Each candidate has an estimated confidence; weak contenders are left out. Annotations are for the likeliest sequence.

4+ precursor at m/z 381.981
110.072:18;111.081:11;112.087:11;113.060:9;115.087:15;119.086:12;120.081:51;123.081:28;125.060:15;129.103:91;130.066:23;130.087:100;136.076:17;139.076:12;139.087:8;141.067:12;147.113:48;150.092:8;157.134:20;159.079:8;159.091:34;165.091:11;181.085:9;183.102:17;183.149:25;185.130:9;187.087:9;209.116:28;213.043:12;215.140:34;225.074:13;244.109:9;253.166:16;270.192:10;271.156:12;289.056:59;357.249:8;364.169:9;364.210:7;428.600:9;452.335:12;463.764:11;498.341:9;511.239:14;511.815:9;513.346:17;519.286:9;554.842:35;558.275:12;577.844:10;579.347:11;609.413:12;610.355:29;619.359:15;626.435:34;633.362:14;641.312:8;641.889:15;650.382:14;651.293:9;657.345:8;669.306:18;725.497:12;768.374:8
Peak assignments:
R-NH3 immonium	112.087
y1-H2O+	129.103
y1-NH3+	130.087
y1+	147.113
W immonium	159.091
a2+	215.140
y3+	357.249
y4+	513.346
y5-NH3+	609.413
y5+	626.435
b11++	633.362
y11++	641.889
y6+	725.497
Sequences that fit:
1) IEGWRGTVIRPIK (99%)
Mods: none | Chemical formula: C70H117N21O17 | Theoretical neutral mass: 1523.8936 Da | Share of listed intensity explained: 36% | Bond coverage: 7 of 12 | Neutral mass: 1523.895 Da | Residues the ladder does not order: I1-E2, G3-T7

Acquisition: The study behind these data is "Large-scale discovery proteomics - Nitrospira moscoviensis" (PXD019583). The sample was prepared from Nitrospira moscoviensis. Experimental condition: strain: M-1; genome: NZ_CP011801.1; material: cells; medium: NOB mineral salts medium with nitrite; setting: membrane bioreactor, steady state; extract: membrane protein fraction (DDM solubilised). Peptides were generated by digestion with trypsin. Spectra were acquired on Q Exactive.